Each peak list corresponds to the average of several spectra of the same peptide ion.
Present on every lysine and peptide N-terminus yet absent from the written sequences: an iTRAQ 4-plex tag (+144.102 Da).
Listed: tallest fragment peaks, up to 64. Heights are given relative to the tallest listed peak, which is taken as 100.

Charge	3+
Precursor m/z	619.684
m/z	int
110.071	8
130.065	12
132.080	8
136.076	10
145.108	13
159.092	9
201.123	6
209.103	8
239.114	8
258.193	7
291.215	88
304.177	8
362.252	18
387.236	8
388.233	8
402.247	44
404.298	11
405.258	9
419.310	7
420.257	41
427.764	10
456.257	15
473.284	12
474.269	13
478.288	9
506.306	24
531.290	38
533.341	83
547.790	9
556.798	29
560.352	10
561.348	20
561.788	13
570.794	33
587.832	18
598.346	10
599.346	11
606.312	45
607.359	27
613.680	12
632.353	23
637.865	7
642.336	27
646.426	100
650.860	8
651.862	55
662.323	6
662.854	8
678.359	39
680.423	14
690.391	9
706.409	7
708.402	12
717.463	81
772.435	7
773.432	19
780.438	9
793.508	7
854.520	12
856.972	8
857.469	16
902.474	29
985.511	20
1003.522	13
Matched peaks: {"y1": 291.215, "y2": 420.257, "y3": 533.341, "y4": 646.426, "y5": 717.463, "y6": 854.520, "y6²⁺": 427.764, "y7²⁺": 478.288, "y9²⁺": 599.346, "b1": 258.193, "b2": 387.236, "b3": 474.269, "b5": 773.432, "b6": 902.474, "b7": 1003.522, "b8²⁺": 570.794, "b9²⁺": 606.312, "b10²⁺": 662.854, "y2-H2O": 402.247, "b3-H2O": 456.257, "b4-H2O": 642.336, "b7-H2O": 985.511, "b8-H2O²⁺": 561.788, "precursor-H2O³⁺": 613.680, "int. HA": 209.103, "int. TH": 239.114, "immonium H": 110.071, "immonium W": 159.092, "whole tag": 145.108}
Interpretation: IESWLETHALLEK
Chance of being right: 0.99
Modifications: only the fixed ones
Monoisotopic mass: 1856.0287 Da
Intensity explained: 60%
Residues whose order the peaks leave open: none

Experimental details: Taxon: Plasmodium falciparum. Ions fragmented via HCD.